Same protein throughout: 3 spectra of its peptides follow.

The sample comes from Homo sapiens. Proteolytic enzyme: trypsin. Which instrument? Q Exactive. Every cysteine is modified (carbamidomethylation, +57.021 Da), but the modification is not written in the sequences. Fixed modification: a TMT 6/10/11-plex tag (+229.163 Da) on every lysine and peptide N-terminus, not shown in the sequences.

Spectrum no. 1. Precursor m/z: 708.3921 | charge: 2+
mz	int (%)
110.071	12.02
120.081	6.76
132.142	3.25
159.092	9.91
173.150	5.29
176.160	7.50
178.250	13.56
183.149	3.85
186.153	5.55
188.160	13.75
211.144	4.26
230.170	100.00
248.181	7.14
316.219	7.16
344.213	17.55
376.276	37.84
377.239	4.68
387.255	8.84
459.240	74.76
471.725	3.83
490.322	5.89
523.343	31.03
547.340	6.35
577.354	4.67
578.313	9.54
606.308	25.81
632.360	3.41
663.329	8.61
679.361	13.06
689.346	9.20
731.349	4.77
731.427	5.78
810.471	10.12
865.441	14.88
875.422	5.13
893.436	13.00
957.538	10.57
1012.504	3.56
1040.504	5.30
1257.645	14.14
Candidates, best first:
- NDFTWFK: very high
Fragment assignments: y1 +K (376.28), y2 +F (523.34), y4 +TW (810.47), y5 +F (957.54), b1 +N (344.21), b2 +D (459.24), b3 +F (606.31), b5 +TW (893.44), b6 +F (1040.50), b4-18 (689.35), b5-18 (875.42), a1 (316.22), a3 (578.31), a5 (865.44), a6 (1012.50), immonium F (120.08), immonium W (159.09), intact tag (230.17)

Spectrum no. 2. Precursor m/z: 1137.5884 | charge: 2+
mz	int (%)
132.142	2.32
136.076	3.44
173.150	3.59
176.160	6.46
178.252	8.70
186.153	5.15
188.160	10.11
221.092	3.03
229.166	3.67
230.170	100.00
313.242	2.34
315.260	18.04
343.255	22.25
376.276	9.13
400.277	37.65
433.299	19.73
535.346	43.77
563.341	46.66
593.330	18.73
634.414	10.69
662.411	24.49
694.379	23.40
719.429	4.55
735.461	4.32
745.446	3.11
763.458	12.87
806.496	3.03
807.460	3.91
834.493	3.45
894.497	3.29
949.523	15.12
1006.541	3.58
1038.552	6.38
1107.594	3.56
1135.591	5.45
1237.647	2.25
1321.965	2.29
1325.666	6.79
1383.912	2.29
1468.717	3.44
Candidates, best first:
- LGYVTADGETSGSITCGK: very high
Fragment assignments: y1 +K (376.28), y2 +G (433.30), y3 +C (593.33), y4 +T (694.38), y5 +I (807.46), y6 +S (894.50), y8 +SG (1038.55), y11 +GET (1325.67), b1 +L (343.26), b2 +G (400.28), b3 +Y (563.34), b4 +V (662.41), b5 +T (763.46), b6 +A (834.49), b7 +D (949.52), b8 +G (1006.54), b9 +E (1135.59), b5-18 (745.45), a1 (315.26), a3 (535.35), a4 (634.41), a5 (735.46), a6 (806.50), a9 (1107.59), int GY (221.09), immonium Y (136.08), intact tag (230.17)

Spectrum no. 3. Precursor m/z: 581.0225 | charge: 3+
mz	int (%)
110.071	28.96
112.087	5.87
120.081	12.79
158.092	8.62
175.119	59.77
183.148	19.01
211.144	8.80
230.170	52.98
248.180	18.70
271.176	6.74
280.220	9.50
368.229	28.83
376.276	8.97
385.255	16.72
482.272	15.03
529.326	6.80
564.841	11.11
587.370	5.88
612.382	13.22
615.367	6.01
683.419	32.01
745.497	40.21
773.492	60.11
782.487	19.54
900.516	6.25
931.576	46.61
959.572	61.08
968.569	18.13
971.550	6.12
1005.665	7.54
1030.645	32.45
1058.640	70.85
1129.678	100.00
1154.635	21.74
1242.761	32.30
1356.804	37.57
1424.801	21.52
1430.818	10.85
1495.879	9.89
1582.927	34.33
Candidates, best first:
- KGEWVALNPLR: very high
Fragment assignments: y1 +R (175.12), y3 +PL (385.26), y5 +LN (612.38), y6 +A (683.42), y7 +V (782.49), y8 +W (968.57), y10 +GE (1154.64), b3 +KGE (773.49), b4 +W (959.57), b5 +V (1058.64), b6 +A (1129.68), b7 +L (1242.76), b8 +N (1356.80), y1-17 (158.09), y2-17 (271.18), y3-17 (368.23), y4-17 (482.27), a3 (745.50), a4 (931.58), a5 (1030.65), int PL-28 (183.15), int PL (211.14), immonium R-17 (112.09), intact tag (230.17)

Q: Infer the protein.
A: Complement factor H (CFH, P08603).

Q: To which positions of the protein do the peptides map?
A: KGEWVALNPLR (68-78), LGYVTADGETSGSITCGK (479-496), NDFTWFK (521-527).

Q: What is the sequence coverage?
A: The coverage comes to 36 of 1231 residues, or 3%.